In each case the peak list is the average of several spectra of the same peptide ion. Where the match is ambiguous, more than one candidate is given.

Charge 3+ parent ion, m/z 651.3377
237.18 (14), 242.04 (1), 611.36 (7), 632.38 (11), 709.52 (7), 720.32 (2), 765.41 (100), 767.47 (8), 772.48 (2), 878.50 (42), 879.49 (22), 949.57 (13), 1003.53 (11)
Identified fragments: y(7) at 765.41 | y(8) +L at 878.50 | y(9) +A at 949.57 | b(2) +HV at 237.18 | b(7) at 632.38 | b(11) at 1003.53 | y(8) isotope at 879.49
Call: HVGVAPADAANALGSFIN(deam)AR
Confidence in the match: good
Other contenders: n/a
Modifications: deamidation on N18 | Molecular formula: C85H134N26O27 | Monoisotopic mass: 1950.9912 Da | Intensity explained: 89% | Bonds covered: 5 of 19 | Protein match: UDP-N-acetylmuramate--L-alanyl-gamma-D-glutamyl-meso-2,6-diaminoheptandioate ligase (mpl, P37773) | Organism: Escherichia coli | Residues whose order the peaks leave open: H1-V2, G3-A7, D8-N11, G14-R20

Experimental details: Origin (species): Escherichia coli. Fragmented using HCD. Fragment tolerance: 0.5 m/z.